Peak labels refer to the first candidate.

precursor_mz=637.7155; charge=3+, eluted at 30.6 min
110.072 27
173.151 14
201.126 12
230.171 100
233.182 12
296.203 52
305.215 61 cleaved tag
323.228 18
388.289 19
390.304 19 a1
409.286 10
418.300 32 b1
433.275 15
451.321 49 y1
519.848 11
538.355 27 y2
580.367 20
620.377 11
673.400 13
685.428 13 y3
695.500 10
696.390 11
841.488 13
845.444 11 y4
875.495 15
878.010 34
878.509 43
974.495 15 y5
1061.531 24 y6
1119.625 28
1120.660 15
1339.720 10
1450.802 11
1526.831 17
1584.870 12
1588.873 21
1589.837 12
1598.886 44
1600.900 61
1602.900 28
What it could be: {"(+304.21)-LK(+304.21)SEC(+57.02)FSK(+304.21)": 0.99}
Elemental formula: C67[13C]21H146N14[15N]6O23S | Share of listed intensity explained: 26% | Source protein: Attractin (Atrn, Q9WU60) | Position in protein: 688-695

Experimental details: Source organism: Mus musculus. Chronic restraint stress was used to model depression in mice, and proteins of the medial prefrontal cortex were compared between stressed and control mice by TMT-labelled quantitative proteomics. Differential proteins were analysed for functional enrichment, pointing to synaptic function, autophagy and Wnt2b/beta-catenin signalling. Sample details: material: medial prefrontal cortex. Proteins were subjected to digestion with trypsin. What were the spectra measured on? Orbitrap Fusion Lumos.